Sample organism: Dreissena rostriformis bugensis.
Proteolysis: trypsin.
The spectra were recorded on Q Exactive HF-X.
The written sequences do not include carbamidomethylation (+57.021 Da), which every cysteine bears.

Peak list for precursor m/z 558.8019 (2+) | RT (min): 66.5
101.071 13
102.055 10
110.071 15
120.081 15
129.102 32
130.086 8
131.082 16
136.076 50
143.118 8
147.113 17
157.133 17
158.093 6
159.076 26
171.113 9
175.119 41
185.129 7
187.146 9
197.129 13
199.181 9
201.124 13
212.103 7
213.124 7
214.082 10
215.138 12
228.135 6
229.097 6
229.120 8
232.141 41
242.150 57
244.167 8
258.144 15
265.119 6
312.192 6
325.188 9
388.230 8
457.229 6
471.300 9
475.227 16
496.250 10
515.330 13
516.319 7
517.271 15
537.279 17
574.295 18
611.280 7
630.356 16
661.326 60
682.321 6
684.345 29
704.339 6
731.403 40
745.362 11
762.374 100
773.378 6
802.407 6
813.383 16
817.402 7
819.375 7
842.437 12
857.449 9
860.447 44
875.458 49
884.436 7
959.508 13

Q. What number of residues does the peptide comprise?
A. A total of 11 residues.

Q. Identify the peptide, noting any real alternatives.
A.
  AGILTSVQDGR (99%)

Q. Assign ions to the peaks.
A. {"a2+": 101.07, "y1-NH3+": 158.09, "y1+": 175.12, "y2+": 232.14, "b3+": 242.15, "y4+": 475.23, "y5+": 574.30, "y6+": 661.33, "y7+": 762.37, "y8-H2O+": 857.45, "y8+": 875.46}

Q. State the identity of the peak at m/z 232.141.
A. The peak at m/z 232.141 is y2+: the last 2 residues (GR), charge 1+.

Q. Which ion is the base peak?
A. m/z 762.374 corresponds to y7+, i.e. the last 7 residues (TSVQDGR), charge 1+.

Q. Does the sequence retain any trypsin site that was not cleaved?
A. Zero missed sites.

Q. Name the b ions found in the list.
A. b3.